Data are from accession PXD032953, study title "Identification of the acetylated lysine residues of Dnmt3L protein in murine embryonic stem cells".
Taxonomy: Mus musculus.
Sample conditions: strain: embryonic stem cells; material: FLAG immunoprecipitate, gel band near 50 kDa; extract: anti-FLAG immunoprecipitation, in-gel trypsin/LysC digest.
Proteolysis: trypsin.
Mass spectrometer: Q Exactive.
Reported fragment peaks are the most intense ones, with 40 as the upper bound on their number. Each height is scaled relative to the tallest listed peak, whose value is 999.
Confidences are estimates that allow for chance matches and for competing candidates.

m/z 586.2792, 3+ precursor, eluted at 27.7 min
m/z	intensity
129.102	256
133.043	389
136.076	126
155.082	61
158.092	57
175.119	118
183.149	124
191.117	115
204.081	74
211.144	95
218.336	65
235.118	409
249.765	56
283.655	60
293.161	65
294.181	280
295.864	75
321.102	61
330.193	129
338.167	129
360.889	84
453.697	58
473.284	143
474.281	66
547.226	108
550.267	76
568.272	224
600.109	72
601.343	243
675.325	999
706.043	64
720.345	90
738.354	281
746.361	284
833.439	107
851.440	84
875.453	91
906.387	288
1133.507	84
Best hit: HPLFEGGLC[Carbamidomethyl]APC[Carbamidomethyl]K[Formyl]DK, less likely, 35%
Assigned peaks:
ion	m/z
y5	675.33
y5²⁺	338.17
y6 +A	746.36
y7 +C[Carbamidomethyl]	906.39
y7²⁺	453.70
y10 +GGL	1133.51
b2 +HP	235.12
b7	738.35
b8 +L	851.44
y1-H2O	129.10
b3-H2O	330.19
b7-H2O	720.35
b8-H2O	833.44
internal PL-CO	183.15
internal PL	211.14
imm C(cam)	133.04